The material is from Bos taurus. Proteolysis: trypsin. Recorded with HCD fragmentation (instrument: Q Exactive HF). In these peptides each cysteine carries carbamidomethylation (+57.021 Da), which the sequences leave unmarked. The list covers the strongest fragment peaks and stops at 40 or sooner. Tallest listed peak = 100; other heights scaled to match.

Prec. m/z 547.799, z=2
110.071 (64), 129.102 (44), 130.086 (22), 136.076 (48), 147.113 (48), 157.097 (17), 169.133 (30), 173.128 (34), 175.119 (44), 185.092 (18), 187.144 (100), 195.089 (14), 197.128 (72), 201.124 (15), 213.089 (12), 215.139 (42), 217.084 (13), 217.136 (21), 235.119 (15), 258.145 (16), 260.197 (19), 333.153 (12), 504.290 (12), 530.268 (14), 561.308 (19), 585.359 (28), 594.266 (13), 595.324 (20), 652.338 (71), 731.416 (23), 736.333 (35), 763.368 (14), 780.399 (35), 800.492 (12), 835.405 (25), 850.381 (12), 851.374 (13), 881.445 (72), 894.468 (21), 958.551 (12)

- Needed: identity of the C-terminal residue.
  K, lysine.

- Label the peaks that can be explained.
  147.113 y1 +K; 260.197 y2 +L; 195.089 b2 +HG; 594.266 b6; 333.153 b7++ +A; 736.333 b8 +A; 835.405 b9 +V; 129.102 y1-H2O; 130.086 y1-NH3; 110.071 immonium H

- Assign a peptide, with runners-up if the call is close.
  HGGENVAAVLK
Conf.: almost certain
Could also be: -

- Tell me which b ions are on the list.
  b2, b6, b7, b8 and b9.

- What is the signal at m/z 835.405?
  m/z 835.405, ion b9, the first 9 residues (HGGENVAAV), charge 1+.